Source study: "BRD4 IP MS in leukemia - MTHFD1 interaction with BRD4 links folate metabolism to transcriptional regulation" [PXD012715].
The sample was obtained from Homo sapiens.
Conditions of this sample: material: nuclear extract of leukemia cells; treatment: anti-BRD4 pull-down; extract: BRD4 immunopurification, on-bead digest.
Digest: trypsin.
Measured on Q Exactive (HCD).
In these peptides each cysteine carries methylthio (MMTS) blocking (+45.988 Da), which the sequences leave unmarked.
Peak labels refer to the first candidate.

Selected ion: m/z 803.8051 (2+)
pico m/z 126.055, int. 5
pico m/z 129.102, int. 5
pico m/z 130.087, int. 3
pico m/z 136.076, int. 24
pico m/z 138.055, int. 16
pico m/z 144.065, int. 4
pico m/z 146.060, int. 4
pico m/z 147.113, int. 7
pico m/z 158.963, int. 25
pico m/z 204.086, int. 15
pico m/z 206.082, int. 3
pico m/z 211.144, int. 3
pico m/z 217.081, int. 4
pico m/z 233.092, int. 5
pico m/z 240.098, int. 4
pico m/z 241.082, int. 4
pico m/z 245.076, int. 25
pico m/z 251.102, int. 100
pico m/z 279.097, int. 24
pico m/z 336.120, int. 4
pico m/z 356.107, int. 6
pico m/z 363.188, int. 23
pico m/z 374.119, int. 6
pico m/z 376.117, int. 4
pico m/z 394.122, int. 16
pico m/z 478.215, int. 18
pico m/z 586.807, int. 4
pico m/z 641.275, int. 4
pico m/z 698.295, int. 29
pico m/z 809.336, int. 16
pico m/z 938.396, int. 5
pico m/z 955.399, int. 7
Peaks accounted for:
- y1, 147.113
- y3, 363.188
- y4, 478.215
- y5, 641.275
- y6, 698.295
- y8, 955.399
- b2, 279.097
- b3, 394.122
- y1-H2O, 129.102
- y1-NH3, 130.087
- y7-NH3, 809.336
- b3-H2O, 376.117
- a2, 251.102
- int SE, 217.081
- int DE, 245.076
- int GYD, 336.120
- int DEE-H2O, 356.107
- int DEE, 374.119
- imm Y, 136.076
Hits:
#1 DYDEEEQGYDSEK (confidence 99%)
Modified residues: none; Error: +0.1 ppm; Explained intensity: 77%; Bond coverage: 8 of 12; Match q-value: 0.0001; Precursor neutral mass: 1605.596 Da